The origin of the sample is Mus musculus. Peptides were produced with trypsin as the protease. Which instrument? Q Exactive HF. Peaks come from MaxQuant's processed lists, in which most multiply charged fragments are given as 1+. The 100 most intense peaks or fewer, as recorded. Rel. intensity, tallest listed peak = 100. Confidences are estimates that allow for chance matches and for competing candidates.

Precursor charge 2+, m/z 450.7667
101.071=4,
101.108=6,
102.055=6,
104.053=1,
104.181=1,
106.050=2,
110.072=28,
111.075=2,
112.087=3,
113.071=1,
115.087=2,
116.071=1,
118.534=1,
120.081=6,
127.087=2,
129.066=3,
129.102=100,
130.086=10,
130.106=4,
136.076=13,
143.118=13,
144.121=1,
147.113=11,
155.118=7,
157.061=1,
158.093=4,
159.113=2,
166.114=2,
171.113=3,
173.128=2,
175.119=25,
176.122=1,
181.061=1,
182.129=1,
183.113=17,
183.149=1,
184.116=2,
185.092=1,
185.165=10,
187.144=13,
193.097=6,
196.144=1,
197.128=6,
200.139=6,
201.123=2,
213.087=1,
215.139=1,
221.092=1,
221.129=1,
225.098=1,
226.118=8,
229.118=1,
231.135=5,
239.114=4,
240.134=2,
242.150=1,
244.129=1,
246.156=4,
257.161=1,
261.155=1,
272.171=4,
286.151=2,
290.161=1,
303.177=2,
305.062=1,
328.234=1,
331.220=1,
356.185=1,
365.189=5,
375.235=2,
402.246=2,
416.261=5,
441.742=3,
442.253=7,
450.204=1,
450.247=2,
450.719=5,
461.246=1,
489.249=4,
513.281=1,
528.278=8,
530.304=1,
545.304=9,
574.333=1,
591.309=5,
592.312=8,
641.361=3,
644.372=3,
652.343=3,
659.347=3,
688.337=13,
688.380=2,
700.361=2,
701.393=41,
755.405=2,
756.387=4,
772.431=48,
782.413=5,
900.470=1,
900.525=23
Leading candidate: KAGVEQLR
Reliability: fairly high
Modifications: none; Chemical formula: C38H69N13O12; Calculated mass: 899.5189 Da; Mass error: -0.0 ppm; Explained intensity: 37%; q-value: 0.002; From protein: Phosphatidylglycerophosphatase and protein-tyrosine phosphatase 1 (Ptpmt1, Q66GT5); Location: 89-96; Taxon: Mus musculus; Stretches of unproven order: Q6-L7
Fragment ions: imm Q (101.071), a1 (101.108), imm E (102.055), imm R-NH3 (112.087), y1-NH3 (158.093), y1 (175.119), y1 iso1 (176.122), b2-H2O (182.129), b2-NH3 (183.113), b2-NH3 iso1 (184.116), b2 (200.139), b3-NH3 (240.134), b3 (257.161), y3 (416.261), parent-NH3^2 (442.253), y4-NH3 (528.278), y4 (545.304), y5 (644.372), y6 (701.393), y7-NH3 (755.405), y7 (772.431), parent (900.525)